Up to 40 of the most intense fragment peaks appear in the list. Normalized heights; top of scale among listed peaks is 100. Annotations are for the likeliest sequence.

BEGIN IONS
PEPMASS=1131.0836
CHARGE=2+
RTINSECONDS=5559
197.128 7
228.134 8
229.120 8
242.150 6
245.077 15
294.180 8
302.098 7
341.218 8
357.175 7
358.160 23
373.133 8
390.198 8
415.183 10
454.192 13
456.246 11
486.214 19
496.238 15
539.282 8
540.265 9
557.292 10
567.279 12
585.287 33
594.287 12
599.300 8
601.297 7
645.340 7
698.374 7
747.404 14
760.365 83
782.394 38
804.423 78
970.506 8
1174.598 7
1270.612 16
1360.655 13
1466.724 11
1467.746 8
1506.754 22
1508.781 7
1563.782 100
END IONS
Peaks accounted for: y3+ +AD[+57.0215]K (390.198), y5+ +GF (594.287), y7+ +PL (804.423), y11+ (1270.612), y13+ +PV (1466.724), y14+ +P (1563.782), y14++ (782.394), b2+ +ED (245.077), b3+ +L (358.160), b6+ +VGA (585.287), b7+ +I (698.374), b5-H2O+ (496.238), b6-H2O+ (567.279), a6+ (557.292), internal PV (197.128), internal VGA (228.134), internal DL (229.120), internal GAI (242.150), internal PPV (294.180), internal LVGA (341.218), internal PPVGFF (645.340)
Peptide call: EDLVGAIPPVGFFDPLGFAD[+57.0215]K (40%)
Precursor neutral mass: 2260.153 Da

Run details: The sample was sourced from Phaeodactylum tricornutum. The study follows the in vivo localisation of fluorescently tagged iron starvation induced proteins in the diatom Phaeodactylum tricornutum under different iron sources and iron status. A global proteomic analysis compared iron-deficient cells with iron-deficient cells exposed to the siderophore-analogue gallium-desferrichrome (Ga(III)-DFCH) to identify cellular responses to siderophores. The sample: material: cells. Protease: trypsin. The data come from Q Exactive Plus.